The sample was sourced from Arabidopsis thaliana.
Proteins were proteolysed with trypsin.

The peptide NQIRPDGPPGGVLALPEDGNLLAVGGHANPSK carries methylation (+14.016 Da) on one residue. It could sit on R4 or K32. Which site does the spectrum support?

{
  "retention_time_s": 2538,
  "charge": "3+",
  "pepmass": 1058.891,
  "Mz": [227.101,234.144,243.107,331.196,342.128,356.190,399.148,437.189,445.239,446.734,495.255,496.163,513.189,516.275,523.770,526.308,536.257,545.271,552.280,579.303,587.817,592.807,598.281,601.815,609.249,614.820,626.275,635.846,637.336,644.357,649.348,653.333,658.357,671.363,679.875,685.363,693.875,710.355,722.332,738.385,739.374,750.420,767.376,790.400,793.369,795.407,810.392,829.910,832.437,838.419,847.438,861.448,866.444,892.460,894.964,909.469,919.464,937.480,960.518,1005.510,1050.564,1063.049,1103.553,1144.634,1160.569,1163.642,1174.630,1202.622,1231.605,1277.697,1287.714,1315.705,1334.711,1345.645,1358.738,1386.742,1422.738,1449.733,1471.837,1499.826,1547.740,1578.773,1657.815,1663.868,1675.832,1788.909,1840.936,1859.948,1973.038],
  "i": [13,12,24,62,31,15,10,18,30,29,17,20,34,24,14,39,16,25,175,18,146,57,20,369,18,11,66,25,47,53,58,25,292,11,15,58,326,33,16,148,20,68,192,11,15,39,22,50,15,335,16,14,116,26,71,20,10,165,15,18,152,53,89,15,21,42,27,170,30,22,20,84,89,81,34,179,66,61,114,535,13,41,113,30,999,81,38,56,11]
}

The site is R4, that is, NQIR(me)PDGPPGGVLALPEDGNLLAVGGHANPSK. b12(2+) at 601.815, b15 at 1499.826 and y17 at 1675.832 can be explained by R4 but not by K32.

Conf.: 90%
Interpreted peaks:
internal PE 227.101
y2 234.144
b2 243.107
y3 331.196
internal PED 342.128
b3 356.190
internal PEDG 399.148
y4 445.239
b8(2+) 446.734
b9(2+) 495.255
internal PEDGN 513.189
y5 516.275
b10(2+) 523.770
b4 526.308
b11(2+) 552.280
b12-H2O(2+) 592.807
b12(2+) 601.815
internal PEDGNL 626.275
b13-H2O(2+) 649.348
y6 653.333
b13(2+) 658.357
b14-NH3(2+) 685.363
b14(2+) 693.875
y7 710.355
b6 738.385
b15(2+) 750.420
y8 767.376
b7 795.407
y17-NH3(2+) 829.910
y17(2+) 838.419
y9 866.444
b8 892.460
y18(2+) 894.964
y10-H2O 919.464
y10 937.480
y11 1050.564
b21(2+) 1063.049
b11 1103.553
y12 1163.642
a12 1174.630
b12 1202.622
y13 1277.697
a13 1287.714
b13 1315.705
y14 1334.711
b14 1386.742
b29(2+) 1422.738
y15 1449.733
a15 1471.837
b15 1499.826
y16 1578.773
y17-H2O 1657.815
y17 1675.832
y18 1788.909
b18 1840.936
y19 1859.948
y20 1973.038